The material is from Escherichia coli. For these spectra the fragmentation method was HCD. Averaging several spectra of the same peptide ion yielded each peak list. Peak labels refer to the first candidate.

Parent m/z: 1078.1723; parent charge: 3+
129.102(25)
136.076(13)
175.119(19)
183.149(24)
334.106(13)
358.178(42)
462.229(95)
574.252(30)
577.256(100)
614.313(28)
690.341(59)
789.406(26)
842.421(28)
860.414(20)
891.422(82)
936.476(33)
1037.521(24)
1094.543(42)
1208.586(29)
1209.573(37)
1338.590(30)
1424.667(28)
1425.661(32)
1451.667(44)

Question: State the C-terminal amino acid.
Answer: R (arginine).

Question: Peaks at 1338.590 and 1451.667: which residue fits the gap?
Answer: They sit 113.077 apart, and that matches leucine or isoleucine (L/I) (residue mass 113.084).

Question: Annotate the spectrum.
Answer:
| m/z | ion |
|---|---|
| 175.119 | y1 |
| 462.229 | y4 |
| 577.256 | y5 |
| 690.341 | y6 |
| 789.406 | y7 |
| 936.476 | y8 |
| 1037.521 | y9 |
| 1094.543 | y10 |
| 1208.586 | y11 |
| 1424.667 | y13 |
| 891.422 | y16²⁺ |
| 614.313 | b5 |
| 842.421 | b7 |
| 1338.590 | b11 |
| 1451.667 | b12 |
| 334.106 | internal-M[+15.9949]GE |
| 358.178 | internal-PLM[+15.9949] |
| 574.252 | internal-PLM[+15.9949]TD |
| 136.076 | imm. Y |
| 1209.573 | y11 M+1 |
| 1425.661 | y13 M+1 |

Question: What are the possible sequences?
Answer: DIKEQEVYM[+15.9949]GEIPLM[+15.9949]TDNGTFVIN[+0.9840]GTER, probability 0.99

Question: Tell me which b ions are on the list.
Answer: b5, b7, b11 and b12.

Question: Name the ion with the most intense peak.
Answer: The peak at m/z 577.256 is the ion y5, which here means the last 5 residues (NGTER), charge 1+.